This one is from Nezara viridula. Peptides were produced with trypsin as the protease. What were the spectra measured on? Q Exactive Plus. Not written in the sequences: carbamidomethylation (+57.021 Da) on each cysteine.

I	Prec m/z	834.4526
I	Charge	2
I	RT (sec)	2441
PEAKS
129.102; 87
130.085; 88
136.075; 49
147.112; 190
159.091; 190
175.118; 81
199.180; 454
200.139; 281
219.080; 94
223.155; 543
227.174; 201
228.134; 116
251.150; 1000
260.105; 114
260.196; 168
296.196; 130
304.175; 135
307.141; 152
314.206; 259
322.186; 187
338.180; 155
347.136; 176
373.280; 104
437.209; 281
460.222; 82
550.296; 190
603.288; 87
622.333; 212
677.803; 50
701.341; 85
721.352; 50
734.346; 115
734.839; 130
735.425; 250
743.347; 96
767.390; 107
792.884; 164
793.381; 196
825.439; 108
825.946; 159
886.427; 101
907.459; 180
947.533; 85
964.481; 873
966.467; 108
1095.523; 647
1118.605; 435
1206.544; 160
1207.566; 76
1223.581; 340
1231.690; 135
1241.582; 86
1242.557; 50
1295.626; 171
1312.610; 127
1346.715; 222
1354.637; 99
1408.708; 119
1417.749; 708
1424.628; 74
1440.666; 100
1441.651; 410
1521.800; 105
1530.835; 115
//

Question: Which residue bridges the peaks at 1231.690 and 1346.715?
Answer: The peaks are 115.025 apart, matching aspartate (D) with residue mass 115.027.

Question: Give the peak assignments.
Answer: 147.112 is y1 +K | 260.196 is y2 +L | 373.280 is y3 +L | 947.533 is y9 | 1118.605 is y11 +GN | 1231.690 is y12 +I | 1346.715 is y13 +D | 1417.749 is y14 +A | 1530.835 is y15 +L | 251.150 is b2 +HL | 322.186 is b3 +A | 437.209 is b4 +D | 550.296 is b5 +I | 721.352 is b7 +GN | 966.467 is b10 +SGT | 1295.626 is b13 +LTD | 1408.708 is b14 +L | 1521.800 is b15 +L | 129.102 is y1-H2O | 130.085 is y1-NH3 | 304.175 is b3-H2O | 223.155 is a2 | 825.439 is precursor-H2O++ | 825.946 is precursor-NH3++

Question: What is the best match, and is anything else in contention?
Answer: HLADIGNSGTLTDLLK
Posterior probability: 99%
Likely also present: LISMQMGGDLGQVYR/2 at m/z 834.41, with 175.118 is y1 | 227.174 is b2 | 314.206 is b3 | 338.180 is y2 | 622.333 is y5 | 907.459 is y8 | 964.481 is y9 | 1095.523 is y10 | 1223.581 is y11 | 1441.651 is y13